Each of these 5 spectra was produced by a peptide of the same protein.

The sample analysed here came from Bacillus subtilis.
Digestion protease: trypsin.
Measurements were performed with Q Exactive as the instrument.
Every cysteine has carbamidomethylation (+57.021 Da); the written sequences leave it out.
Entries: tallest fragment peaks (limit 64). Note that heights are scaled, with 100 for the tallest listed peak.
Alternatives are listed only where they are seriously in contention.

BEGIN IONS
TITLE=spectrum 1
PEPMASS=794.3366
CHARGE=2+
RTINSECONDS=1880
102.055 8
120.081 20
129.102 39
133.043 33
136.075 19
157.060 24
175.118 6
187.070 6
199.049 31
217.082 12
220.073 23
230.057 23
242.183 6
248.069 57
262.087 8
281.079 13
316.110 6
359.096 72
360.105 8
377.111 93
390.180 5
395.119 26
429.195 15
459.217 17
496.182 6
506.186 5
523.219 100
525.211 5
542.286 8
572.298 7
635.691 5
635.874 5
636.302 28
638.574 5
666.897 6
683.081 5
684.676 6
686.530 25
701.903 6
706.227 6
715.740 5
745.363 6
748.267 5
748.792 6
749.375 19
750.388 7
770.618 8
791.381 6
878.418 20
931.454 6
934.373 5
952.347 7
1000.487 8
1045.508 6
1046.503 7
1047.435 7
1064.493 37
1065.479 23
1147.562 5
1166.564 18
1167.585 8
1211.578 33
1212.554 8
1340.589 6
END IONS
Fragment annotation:
* 102.055 = immonium E
* 120.081 = immonium F
* 133.043 = a(1)+
* 187.070 = internal GE
* 217.082 = y(2)-CH4SO+
* 220.073 = a(2)+
* 230.057 = b(2)-H2O+
* 242.183 = internal IK
* 248.069 = b(2)+
* 262.087 = internal NM(ox)
* 281.079 = y(2)+
* 316.110 = internal GEE
* 359.096 = b(3)-H2O+
* 377.111 = b(3)+
* 390.180 = internal KNM(ox)
* 395.119 = y(3)+
* 429.195 = internal GEEL
* 459.217 = y(4)-CH4SO+
* 506.186 = y(4)-NH3+
* 523.219 = y(4)+
* 572.298 = y(5)-CH4SO+
* 636.302 = y(5)+
* 749.375 = y(6)+
* 878.418 = y(7)+
* 934.373 = b(8)-H2O+
* 1000.487 = y(9)-CH4SO+
* 1046.503 = y(9)-H2O+
* 1047.435 = b(9)-H2O+
* 1064.493 = y(9)+
* 1147.562 = y(10)-CH4SO+
* 1211.578 = y(10)+
* 1340.589 = y(11)+
Peptide: CSEFGEELIKNM(ox)D
Certainty: almost certain

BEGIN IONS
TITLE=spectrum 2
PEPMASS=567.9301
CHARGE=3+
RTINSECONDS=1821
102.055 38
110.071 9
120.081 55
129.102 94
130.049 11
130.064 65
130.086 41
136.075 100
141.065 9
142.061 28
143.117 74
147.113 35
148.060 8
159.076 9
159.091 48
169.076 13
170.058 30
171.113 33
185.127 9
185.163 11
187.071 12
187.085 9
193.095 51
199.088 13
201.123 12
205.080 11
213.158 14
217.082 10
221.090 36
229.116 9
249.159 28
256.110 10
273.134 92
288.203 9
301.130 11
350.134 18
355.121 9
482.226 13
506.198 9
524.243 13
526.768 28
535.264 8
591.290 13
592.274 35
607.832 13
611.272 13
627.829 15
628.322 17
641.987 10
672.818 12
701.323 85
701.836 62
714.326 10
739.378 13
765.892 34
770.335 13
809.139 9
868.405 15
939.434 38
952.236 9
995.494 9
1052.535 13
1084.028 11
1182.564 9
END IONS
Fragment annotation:
* 102.055 = immonium E
* 129.102 = y(1)-H2O+
* 130.086 = y(1)-NH3+
* 136.075 = immonium Y
* 147.113 = y(1)+
* 159.091 = immonium W
* 273.134 = a(2)+
* 301.130 = b(2)+
* 350.134 = internal GYE
* 482.226 = y(4)+
* 526.768 = y(9)++
* 591.290 = y(10)++
* 611.272 = y(5)+
* 672.818 = y(11)++
* 701.323 = y(12)++
* 868.405 = y(7)+
* 939.434 = y(8)+
* 1052.535 = y(9)+
Peptide: NWGYELAEKEYGDK
Certainty: almost certain

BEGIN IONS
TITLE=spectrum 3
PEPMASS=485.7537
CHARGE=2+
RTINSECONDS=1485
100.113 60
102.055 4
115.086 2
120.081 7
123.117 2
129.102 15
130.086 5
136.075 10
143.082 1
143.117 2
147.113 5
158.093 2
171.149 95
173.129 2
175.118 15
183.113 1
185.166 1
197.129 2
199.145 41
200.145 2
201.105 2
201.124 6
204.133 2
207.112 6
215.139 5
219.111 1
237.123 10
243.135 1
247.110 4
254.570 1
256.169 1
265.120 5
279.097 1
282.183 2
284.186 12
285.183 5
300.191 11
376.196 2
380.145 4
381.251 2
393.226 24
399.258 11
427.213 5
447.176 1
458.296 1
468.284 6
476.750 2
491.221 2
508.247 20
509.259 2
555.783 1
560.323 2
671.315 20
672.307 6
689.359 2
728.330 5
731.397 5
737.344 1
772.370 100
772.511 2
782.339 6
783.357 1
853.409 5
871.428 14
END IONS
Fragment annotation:
* 120.081 = immonium F
* 136.075 = immonium Y
* 158.093 = y(1)-NH3+
* 171.149 = a(2)+
* 173.129 = internal VT-CO
* 175.118 = y(1)+
* 183.113 = internal VT-H2O
* 199.145 = b(2)+
* 201.124 = internal VT
* 219.111 = internal FA
* 237.123 = internal TY-CO
* 247.110 = internal TY-H2O
* 265.120 = internal TY
* 279.097 = internal YD
* 282.183 = b(3)-H2O+
* 300.191 = b(3)+
* 376.196 = y(3)-NH3+
* 380.145 = internal TYD
* 393.226 = y(3)+
* 427.213 = y(7)-H2O++
* 476.750 = prec-H2O++
* 491.221 = y(4)-NH3+
* 508.247 = y(4)+
* 671.315 = y(5)+
* 772.370 = y(6)+
* 853.409 = y(7)-H2O+
* 871.428 = y(7)+
Peptide: VVTYDFAR
Certainty: almost certain

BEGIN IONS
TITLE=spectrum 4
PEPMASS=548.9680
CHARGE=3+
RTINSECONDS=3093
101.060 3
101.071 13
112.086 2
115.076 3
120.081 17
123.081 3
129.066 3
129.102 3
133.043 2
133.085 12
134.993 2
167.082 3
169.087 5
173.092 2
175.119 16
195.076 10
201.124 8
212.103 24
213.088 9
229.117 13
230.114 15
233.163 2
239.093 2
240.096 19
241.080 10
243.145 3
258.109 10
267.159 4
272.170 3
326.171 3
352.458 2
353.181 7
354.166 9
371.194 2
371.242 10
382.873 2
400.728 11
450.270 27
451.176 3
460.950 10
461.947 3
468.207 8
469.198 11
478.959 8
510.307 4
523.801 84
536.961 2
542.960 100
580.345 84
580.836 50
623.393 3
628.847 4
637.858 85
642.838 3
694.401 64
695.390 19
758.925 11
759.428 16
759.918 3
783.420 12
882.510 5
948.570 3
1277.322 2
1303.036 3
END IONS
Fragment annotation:
* 101.071 = a(1)+
* 112.086 = immonium R-NH3
* 120.081 = immonium F
* 133.043 = immonium C(cam)
* 175.119 = y(1)+
* 201.124 = internal LD-CO
* 229.117 = internal LD
* 230.114 = a(2)+
* 240.096 = b(2)-H2O+
* 241.080 = b(2)-NH3+
* 258.109 = b(2)+
* 353.181 = b(3)-H2O+
* 354.166 = b(3)-NH3+
* 371.194 = b(3)+
* 371.242 = y(3)+
* 400.728 = y(6)++
* 450.270 = y(7)++
* 468.207 = b(4)-H2O+
* 469.198 = b(4)-NH3+
* 510.307 = y(4)-NH3+
* 523.801 = y(8)++
* 542.960 = prec-H2O+++
* 580.345 = y(9)++
* 623.393 = y(5)-NH3+
* 628.847 = y(10)-H2O++
* 637.858 = y(10)++
* 694.401 = y(11)++
* 758.925 = y(12)++
* 759.428 = y(12)++ iso1
* 783.420 = y(6)-NH3+
* 882.510 = y(7)-NH3+
Peptide: QELDLFVCLRPVR
Certainty: almost certain

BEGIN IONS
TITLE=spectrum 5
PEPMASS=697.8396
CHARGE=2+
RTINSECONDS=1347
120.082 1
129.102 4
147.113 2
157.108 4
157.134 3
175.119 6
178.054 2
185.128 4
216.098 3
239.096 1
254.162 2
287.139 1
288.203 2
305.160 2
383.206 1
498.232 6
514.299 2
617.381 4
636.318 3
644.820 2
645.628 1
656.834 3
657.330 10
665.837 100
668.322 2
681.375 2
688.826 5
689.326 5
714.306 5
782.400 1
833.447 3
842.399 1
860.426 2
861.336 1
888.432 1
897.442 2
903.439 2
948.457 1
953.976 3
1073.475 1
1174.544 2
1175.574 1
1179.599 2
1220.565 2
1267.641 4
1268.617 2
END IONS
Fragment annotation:
* 120.082 = immonium F
* 157.108 = y(1)-H2O+
* 175.119 = y(1)+
* 254.162 = b(2)+
* 305.160 = y(2)-NH3+
* 383.206 = b(3)+
* 498.232 = b(4)+
* 617.381 = y(5)-CH4SO+
* 665.837 = prec-CH4SO++
* 681.375 = y(5)+
* 689.326 = prec-NH3++
* 714.306 = b(6)+
* 833.447 = y(7)-CH4SO+
* 861.336 = b(7)+
* 897.442 = y(7)+
* 1220.565 = b(10)+
Peptide: RPEDTDM(ox)VIFR
Certainty: almost certain

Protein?
Isocitrate dehydrogenase [NADP] (icd, P39126).

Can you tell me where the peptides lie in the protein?
QELDLFVCLRPVR (111-123), RPEDTDMVIFR (134-144), NWGYELAEKEYGDK (234-247), VVTYDFAR (394-401), CSEFGEELIKNMD (411-423).

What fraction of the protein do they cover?
They cover 14% of the protein, 59 of its 423 residues.